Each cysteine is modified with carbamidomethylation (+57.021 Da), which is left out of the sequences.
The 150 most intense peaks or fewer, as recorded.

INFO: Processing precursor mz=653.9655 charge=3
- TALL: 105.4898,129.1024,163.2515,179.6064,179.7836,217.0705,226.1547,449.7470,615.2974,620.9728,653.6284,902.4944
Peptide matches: none found

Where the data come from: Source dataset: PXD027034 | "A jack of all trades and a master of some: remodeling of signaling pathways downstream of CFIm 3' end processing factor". Source organism: Homo sapiens. Conditions of this sample: material: cultured cells (cell line). The mass spectrometer was Q Exactive HF.